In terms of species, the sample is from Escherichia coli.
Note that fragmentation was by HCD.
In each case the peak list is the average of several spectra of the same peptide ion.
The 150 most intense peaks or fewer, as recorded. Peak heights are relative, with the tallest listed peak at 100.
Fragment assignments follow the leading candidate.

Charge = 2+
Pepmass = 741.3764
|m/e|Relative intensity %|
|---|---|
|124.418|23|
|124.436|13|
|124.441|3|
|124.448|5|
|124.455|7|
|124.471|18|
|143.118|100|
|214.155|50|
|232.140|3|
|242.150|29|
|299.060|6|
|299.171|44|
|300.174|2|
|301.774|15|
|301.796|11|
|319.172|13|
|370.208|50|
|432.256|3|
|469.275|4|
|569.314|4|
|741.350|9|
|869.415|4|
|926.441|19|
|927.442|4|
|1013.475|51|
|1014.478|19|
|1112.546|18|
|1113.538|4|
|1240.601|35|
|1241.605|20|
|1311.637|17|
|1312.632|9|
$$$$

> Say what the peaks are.
| m/z | ion |
|---|---|
| 143.118 | a1 |
| 1013.475 | y10 |
| 214.155 | a2 |
| 370.208 | b4 |
| 299.171 | b3 |
| 1240.601 | y13 |
| 242.150 | b2 |
| 1241.605 | y13 M+1 |
| 926.441 | y9 |
| 1014.478 | y10 M+1 |
| 1112.546 | y11 |
| 1311.637 | y14 |
| 319.172 | y3 |
| 1312.632 | y14 M+1 |
| 569.314 | y5 |
| 1113.538 | y11 M+1 |
| 927.442 | y9 M+1 |
| 869.415 | y8 |
| 469.275 | b5 |
| 432.256 | y4 |
| 232.140 | y2 |
| 300.174 | b3 M+1 |

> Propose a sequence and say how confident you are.
* (cam)-IAGAVSGGNEHISGR (prob. 0.99)

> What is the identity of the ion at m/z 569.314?
The peak at m/z 569.314 comes from y5, that is, the last 5 residues (HISGR), charge 1+.

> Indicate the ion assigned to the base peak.
Peak m/z 143.118 -> a1: the first residue (I), charge 1+, minus CO.

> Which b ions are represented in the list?
b2, b3, b4 and b5.

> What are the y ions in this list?
y2, y3, y4, y5, y8, y9, y10, y11, y13 and y14.